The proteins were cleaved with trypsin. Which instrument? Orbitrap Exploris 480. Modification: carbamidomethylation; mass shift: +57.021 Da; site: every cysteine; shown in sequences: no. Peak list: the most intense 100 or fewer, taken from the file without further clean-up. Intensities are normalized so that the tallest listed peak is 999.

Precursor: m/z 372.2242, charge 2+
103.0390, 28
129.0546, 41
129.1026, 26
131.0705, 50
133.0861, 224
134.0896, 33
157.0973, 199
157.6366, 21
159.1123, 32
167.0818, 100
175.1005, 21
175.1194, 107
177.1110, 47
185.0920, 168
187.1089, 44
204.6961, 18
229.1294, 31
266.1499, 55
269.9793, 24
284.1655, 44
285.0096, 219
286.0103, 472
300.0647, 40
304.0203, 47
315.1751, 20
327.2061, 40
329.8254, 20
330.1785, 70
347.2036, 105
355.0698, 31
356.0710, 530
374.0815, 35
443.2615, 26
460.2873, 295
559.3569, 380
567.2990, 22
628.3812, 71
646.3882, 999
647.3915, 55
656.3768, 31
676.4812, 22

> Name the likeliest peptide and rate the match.
PSVLTAR (confidence 0.99)

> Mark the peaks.
m/z 175.12: y1+
m/z 347.20: y3+
m/z 460.29: y4+
m/z 559.36: y5+
m/z 646.39: y6+
m/z 185.09: b2+
m/z 229.13: y2-NH3+
m/z 330.18: y3-NH3+
m/z 443.26: y4-NH3+
m/z 628.38: y6-H2O+
m/z 167.08: b2-H2O+
m/z 266.15: b3-H2O+
m/z 157.10: a2+
m/z 159.11: int SV-CO
m/z 187.11: int SV
m/z 647.39: y6+ M+1

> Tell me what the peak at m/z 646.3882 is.
The ion at m/z 646.3882 is y6+, corresponding to the last 6 residues (SVLTAR), charge 1+.

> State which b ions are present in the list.
b2.

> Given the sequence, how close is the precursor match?
The deviation from the calculated m/z of 372.2241 is +0.1 ppm.